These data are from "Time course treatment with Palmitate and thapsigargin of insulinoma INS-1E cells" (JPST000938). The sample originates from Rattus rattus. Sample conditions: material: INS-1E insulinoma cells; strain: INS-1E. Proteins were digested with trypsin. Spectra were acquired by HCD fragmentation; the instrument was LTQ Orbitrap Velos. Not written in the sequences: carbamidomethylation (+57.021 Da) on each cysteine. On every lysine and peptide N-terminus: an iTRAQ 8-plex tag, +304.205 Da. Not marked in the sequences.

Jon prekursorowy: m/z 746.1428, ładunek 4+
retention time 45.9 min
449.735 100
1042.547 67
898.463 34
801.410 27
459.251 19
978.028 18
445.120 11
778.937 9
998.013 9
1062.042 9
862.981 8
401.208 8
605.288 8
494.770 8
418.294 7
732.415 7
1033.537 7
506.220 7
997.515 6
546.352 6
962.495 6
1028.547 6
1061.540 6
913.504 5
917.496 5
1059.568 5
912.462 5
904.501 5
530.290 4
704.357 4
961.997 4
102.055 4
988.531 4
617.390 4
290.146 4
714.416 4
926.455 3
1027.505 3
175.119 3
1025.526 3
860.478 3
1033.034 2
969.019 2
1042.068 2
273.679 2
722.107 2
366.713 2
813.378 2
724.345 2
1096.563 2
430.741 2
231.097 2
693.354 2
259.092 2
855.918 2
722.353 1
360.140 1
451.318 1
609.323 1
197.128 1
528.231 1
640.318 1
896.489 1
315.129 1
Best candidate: LQADQGAAVLREPATEEPPVVSEDR 0.99
PTMs: only the fixed ones
Calculated monoisotopic mass: 2980.5408 Da
Cleavages seen: 22 of 24
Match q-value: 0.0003
From protein: Phosphatidylinositol 4-kinase type 2-beta (Pi4k2b, Q5XIL2)
Measured neutral mass: 2980.542 Da
Residues whose order the peaks leave open: P13-A14, S22-E23
Fragment matches:
  102.055 immonium E
  175.119 y1+
  197.128 internal PV
  231.097 internal TE
  259.092 internal EE
  290.146 y2+
  315.129 internal QAD
  360.140 internal TEE
  401.208 y7++
  418.294 b1+
  449.735 y8++
  506.220 y4+
  528.231 internal PATEE
  546.352 b2+
  605.288 y5+
  609.323 internal PPVVSE
  617.390 b3+
  704.357 y6+
  714.416 b11++
  732.415 b4+
  778.937 b12++
  801.410 y7+
  855.918 y15++
  860.478 b5+
  862.981 b14++
  898.463 y8+
  904.501 b15-H2O++
  912.462 y16++
  913.504 b15++
  917.496 b6+
  961.997 y17++
  962.495 y17++ isotope
  969.019 b16-H2O++
  978.028 b16++
  988.531 b7+
  997.515 y18++
  998.013 y18++ isotope
  1027.505 y9+
  1033.034 y19++
  1033.537 b17-H2O++
  1042.547 b17++
  1059.568 b8+
  1061.540 y20++
  1062.042 y20++ isotope